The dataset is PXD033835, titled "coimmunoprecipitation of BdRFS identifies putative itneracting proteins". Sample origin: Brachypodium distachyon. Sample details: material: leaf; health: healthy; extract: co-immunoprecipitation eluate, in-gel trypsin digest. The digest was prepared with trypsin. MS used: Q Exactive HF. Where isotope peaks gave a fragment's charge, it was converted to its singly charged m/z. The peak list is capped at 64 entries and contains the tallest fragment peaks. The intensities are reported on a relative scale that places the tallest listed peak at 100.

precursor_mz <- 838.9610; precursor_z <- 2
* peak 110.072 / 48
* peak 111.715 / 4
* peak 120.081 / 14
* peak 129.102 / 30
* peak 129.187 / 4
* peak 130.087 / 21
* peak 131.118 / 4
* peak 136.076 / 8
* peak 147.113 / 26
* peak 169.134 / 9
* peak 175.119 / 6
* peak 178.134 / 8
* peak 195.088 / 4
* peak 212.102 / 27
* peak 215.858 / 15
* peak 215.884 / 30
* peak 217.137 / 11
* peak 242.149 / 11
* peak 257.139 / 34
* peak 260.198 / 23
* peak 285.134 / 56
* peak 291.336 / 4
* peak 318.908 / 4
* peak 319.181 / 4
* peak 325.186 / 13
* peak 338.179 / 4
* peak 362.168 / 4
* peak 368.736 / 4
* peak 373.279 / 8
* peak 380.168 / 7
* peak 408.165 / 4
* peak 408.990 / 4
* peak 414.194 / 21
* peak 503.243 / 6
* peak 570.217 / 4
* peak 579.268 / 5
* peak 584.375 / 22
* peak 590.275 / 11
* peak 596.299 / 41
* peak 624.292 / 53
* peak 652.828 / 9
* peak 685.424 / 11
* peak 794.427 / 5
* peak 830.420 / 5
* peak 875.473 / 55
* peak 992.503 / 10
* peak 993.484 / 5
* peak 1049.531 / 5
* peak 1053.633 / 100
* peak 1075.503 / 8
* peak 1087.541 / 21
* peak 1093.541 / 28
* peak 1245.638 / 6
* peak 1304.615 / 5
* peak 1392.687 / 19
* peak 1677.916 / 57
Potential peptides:
  LMGQGHPTGLTPNLLK (confidence 0.90)
Mods: none; Molecular formula: C74H125N21O21S; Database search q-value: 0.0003
Peaks accounted for: 110.07 imm(H), 129.10 y1-H2O, 130.09 y1-NH3, 147.11 y1, 217.14 a2, 260.20 y2, 325.19 PNL internal, 373.28 y3, 380.17 GQGH internal, 584.38 y5, 596.30 a6, 624.29 b6, 652.83 b13^2, 685.42 y6, 992.50 b10, 1053.63 y10, 1093.54 b11